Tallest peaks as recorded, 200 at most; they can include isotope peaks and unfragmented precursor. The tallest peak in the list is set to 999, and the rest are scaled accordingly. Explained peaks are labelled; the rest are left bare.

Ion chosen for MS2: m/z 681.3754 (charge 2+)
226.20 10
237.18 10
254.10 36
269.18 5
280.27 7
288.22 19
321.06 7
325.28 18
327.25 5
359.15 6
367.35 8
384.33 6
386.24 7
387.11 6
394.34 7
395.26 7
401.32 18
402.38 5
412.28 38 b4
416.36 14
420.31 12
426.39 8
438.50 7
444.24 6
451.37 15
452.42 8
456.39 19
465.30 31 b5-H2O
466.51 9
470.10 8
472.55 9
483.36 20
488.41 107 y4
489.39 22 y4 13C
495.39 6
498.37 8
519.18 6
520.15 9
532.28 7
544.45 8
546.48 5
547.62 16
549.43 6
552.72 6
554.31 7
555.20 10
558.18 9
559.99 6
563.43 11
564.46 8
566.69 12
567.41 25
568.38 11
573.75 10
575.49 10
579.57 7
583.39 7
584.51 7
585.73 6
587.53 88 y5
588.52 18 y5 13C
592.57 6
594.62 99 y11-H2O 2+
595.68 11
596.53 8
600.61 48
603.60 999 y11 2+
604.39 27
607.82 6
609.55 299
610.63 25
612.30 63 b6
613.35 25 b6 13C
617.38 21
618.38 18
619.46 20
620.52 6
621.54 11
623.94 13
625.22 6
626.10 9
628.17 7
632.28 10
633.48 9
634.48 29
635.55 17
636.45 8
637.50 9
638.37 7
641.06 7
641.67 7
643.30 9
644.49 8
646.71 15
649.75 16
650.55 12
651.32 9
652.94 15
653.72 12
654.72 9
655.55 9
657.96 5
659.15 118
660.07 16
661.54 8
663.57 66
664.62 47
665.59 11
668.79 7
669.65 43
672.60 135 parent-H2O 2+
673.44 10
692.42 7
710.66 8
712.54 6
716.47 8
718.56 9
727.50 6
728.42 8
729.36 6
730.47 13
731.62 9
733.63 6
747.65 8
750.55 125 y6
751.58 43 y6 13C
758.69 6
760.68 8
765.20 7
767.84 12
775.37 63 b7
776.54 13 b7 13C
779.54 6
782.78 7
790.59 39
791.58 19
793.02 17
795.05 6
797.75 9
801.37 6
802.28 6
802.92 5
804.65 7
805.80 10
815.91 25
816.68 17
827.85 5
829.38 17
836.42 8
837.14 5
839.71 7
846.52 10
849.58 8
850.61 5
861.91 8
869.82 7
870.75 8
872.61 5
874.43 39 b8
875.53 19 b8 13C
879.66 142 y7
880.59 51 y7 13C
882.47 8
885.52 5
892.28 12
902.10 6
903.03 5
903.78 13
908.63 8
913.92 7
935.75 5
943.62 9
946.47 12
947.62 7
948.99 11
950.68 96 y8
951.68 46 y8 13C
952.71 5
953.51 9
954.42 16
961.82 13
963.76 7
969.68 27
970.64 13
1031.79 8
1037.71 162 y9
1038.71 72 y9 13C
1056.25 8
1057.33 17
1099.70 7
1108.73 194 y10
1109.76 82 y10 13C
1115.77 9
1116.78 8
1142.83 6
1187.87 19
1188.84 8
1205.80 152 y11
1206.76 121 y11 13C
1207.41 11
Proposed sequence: [+57.0215]-VPASAEYVSLIR
P(correct): 0.85
Modifications: carbamidomethylation on the N-terminus
Chemical formula: C61H100N16O19
Theoretical neutral mass: 1360.7351 Da
Precursor mass error: +0.9 ppm
Intensity explained: 57%
Bonds covered: 8 of 11
Observed mass: 1360.736 Da

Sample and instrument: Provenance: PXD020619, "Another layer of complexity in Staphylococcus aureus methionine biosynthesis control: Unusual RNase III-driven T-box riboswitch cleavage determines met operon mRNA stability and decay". The origin of the sample is Staphylococcus aureus subsp. aureus str. Newman. Proteins were subjected to digestion with trypsin. Ions fragmented via CID. Fragment masses are of low resolution, good to about 0.5 m/z.